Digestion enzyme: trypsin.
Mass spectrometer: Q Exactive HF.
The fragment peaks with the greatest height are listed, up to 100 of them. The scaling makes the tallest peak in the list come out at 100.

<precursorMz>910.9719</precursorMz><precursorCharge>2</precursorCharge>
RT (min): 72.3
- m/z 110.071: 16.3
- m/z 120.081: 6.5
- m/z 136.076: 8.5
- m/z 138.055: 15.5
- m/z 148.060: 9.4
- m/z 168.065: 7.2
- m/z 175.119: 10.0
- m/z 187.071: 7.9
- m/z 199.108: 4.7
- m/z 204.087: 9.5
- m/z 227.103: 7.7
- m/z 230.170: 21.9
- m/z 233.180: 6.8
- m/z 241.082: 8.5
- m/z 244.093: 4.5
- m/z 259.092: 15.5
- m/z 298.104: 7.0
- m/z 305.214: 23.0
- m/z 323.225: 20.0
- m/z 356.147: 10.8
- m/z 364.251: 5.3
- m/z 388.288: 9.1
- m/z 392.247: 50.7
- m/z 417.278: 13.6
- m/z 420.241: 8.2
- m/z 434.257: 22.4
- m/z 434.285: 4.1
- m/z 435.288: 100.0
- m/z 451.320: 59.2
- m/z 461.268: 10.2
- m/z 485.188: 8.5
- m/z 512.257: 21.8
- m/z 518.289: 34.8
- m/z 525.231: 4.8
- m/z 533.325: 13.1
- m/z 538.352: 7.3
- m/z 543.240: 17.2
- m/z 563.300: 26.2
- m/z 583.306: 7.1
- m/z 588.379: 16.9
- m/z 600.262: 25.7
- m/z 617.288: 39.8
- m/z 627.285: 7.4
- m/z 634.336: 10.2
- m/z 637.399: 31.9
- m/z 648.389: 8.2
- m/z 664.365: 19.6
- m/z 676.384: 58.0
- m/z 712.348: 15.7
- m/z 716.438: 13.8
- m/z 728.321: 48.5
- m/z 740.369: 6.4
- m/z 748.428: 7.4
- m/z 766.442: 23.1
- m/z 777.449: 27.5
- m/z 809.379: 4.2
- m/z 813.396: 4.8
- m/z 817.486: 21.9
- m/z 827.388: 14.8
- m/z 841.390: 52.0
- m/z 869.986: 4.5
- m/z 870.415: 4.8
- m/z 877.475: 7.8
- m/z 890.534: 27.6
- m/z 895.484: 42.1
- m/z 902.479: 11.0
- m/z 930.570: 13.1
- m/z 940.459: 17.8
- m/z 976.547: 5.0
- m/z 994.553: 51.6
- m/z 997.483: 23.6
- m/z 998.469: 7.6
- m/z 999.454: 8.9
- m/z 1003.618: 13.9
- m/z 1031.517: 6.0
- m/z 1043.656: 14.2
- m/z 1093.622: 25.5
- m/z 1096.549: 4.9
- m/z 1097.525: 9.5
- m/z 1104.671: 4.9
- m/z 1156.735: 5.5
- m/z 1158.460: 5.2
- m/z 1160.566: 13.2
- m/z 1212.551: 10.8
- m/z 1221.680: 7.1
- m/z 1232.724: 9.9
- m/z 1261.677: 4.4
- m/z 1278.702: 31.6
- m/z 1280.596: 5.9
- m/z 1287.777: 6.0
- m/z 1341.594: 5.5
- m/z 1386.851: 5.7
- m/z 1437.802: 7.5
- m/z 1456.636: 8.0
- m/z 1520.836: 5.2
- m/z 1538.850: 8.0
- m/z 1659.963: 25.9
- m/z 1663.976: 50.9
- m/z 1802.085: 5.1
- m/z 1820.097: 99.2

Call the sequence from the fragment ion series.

The precursor is at m/z 910.9719, its charge is 2+, and its neutral mass is 1819.929 Da.

The y series goes from the C-terminus, and its starting value is water plus a proton (19.018):
y1 451.320: +432.302 = K(+304.21)
y2 637.399: +186.079 = W
y3 766.442: +129.043 = E
y4 895.484: +129.042 = E
y5 994.553: +99.069 = V
y6 1093.622: +99.069 = V
y7 1221.680: +128.058 = Q
y8 1278.702: +57.022 = G
Remaining mass between the last y ion and MH+: 542.23 = residues not identified by this step

b series from the N-terminal end, starting value H+ (1.007):
b1 392.247: +391.240 = S with the terminal +304.21
b2 543.240: +150.993 = C(+47.98)
b3 600.262: +57.022 = G
b4 728.321: +128.059 = Q
b5 827.388: +99.067 = V

Calculated mass 1819.927 Da; matched peptide [TMTpro]-SC[Trioxidation]GQVVEEWK[TMTpro].

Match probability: 0.90
Fragment annotation:
y1: 451.320
y2: 637.399
y3: 766.442
y4: 895.484
y5: 994.553
y6: 1093.622
y7: 1221.680
y8: 1278.702
b1: 392.247
b2: 543.240
b3: 600.262
b4: 728.321
b5: 827.388
y3-H2O: 748.428
y4-H2O: 877.475
y5-H2O: 976.547
y8-NH3: 1261.677
b2-H2O: 525.231
b5-H2O: 809.379
a1: 364.251
whole tag: 305.214